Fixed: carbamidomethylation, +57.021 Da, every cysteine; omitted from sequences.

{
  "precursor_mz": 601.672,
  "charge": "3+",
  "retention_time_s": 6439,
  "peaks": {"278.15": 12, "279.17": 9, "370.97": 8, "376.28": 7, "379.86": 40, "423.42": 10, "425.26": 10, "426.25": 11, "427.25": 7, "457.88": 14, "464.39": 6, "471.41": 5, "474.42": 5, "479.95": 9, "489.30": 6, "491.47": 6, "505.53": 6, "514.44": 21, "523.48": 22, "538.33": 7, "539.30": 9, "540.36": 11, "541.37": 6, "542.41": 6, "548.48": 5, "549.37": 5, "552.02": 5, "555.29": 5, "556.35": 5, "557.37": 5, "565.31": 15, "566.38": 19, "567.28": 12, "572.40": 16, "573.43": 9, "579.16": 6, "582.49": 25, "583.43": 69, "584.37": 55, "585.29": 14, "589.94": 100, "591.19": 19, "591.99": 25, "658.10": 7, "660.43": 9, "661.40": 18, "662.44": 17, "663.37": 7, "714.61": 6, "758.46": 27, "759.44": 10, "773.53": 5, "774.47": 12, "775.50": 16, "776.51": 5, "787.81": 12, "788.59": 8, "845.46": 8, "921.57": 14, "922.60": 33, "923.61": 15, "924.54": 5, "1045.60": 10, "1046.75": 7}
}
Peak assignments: no ion series assigned
Suggested sequence: not identified
Precursor neutral mass: 1801.994 Da

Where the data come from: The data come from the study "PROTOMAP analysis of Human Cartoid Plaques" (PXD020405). The sample was taken from Homo sapiens. The sample: material: carotid atherosclerotic plaque tissue; clinical group: carotid atherosclerosis; method: SDS-PAGE in-gel tryptic digest, label-free LC-MS/MS; fraction: gel band 7. Enzyme: trypsin. MS2 fragmentation method: CID. Fragment m/z values are accurate only to about 0.5.